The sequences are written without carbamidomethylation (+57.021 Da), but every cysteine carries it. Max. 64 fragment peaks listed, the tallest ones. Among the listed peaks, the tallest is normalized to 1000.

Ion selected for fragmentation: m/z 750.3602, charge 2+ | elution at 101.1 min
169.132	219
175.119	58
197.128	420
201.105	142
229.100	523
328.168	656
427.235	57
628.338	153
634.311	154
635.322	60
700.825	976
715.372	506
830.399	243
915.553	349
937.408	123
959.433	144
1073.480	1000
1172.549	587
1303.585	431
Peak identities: 175.119 = y1, 628.338 = y5, 715.372 = y6, 830.399 = y7, 959.433 = y8, 1073.480 = y9, 1172.549 = y10, 1303.585 = y11, 700.825 = y12 2+, 197.128 = b2, 328.168 = b3, 427.235 = b4, 169.132 = a2, 201.105 = PM-CO internal, 229.100 = PM internal
What it could be:
#1 VPMVNEDSPINER, probability 75%
#2 VPMVNEDSPLNER, probability 25%
Mass alone cannot separate the I and L versions.
Measured neutral mass: 1498.706 Da

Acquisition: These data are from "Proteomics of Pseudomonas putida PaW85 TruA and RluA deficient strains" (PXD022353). The origin of the sample is Pseudomonas putida KT2440. Sample conditions: strain: PaW85 (KT2440 isogenic); material: whole cells; genotype: rluA deletion; medium: M9 glucose + casamino acids; time: mid-log phase. The proteins had been digested by trypsin. Instrument = LTQ Orbitrap XL.